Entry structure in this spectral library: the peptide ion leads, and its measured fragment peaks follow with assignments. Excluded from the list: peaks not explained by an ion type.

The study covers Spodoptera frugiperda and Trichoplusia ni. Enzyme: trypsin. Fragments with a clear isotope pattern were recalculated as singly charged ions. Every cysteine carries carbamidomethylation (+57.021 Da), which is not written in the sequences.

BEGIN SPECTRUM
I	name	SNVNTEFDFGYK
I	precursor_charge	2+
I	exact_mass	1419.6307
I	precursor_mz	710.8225
# mass/charge  intensity  label
120.0808  20  F immonium
129.1023  32  y_1-H2O
130.0862  30  y_1-NH3
136.0758  41  Y immonium
147.1133  83  y_1
174.0879  70  a_2
184.0709  17  b_2-H2O
185.0562  98  b_2-NH3
186.1241  71  internal-NV-CO
202.0825  999  b_2
214.1194  60  internal-NV
216.0980  53  internal-NT
231.0981  21  internal-TE
273.1559  21  a_3
283.1406  20  b_3-H2O
284.1234  36  b_3-NH3
301.1511  119  b_3
310.1769  72  y_2
315.1668  10  internal-VNT
320.1246  20  internal-DFG
327.1305  12  internal-NTE-H2O
345.1415  21  internal-NTE
367.1978  191  y_3
398.1689  24  b_4-NH3
415.1953  11  b_4
499.2184  26  b_5-NH3
514.2670  400  y_4
629.2953  178  y_5
776.3646  359  y_6
887.3999  54  y_7-H2O
905.4067  274  y_7
988.4484  40  y_8-H2O
1006.4533  451  y_8
1102.4858  93  y_9-H2O
1103.4749  276  y_9-NH3
1120.4969  732  y_9
1201.5557  11  y_10-H2O
1202.5481  51  y_10-NH3
1219.5636  215  y_10
END SPECTRUM
Match probability: 99%